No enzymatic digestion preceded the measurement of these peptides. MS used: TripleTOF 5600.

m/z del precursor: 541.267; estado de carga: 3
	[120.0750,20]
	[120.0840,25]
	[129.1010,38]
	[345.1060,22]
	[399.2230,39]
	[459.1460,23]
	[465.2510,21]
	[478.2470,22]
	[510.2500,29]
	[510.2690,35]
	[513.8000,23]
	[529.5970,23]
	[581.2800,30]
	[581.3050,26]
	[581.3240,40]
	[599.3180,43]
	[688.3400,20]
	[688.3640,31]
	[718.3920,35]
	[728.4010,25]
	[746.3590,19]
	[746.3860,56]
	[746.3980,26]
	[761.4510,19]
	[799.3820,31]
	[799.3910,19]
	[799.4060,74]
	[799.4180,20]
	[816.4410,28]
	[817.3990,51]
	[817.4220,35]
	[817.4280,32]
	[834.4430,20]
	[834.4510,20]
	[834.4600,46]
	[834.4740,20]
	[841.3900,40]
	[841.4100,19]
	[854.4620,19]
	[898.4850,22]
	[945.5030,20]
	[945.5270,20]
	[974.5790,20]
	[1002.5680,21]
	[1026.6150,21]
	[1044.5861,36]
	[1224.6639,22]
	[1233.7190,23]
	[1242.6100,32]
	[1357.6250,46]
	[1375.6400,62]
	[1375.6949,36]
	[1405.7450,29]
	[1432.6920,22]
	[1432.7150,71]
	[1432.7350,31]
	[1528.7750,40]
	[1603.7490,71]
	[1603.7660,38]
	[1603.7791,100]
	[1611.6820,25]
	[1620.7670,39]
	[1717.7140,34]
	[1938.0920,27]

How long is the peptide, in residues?
It has 15 residues.

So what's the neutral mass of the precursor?
1620.779 Da, found by subtracting 1.00728 from the m/z and multiplying the difference by 3.

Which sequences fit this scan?
ELREAFAKVDTDGNG
How sure: 99%

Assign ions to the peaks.
345.1060 y4-NH3, 510.2690 b4-H2O, 581.3050 b5-H2O, 599.3180 b5, 688.3400 b12²⁺, 718.3920 a6, 746.3860 b6, 799.4060 b7-H2O, 817.4220 b7, 945.5270 b8, 1044.5861 b9, 1375.6949 b12, 1432.7150 b13

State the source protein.
Plastin-2 (LCP1, P13796), residues 13 to 27.

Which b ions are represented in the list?
b5, b6, b7, b8, b9, b12 and b13.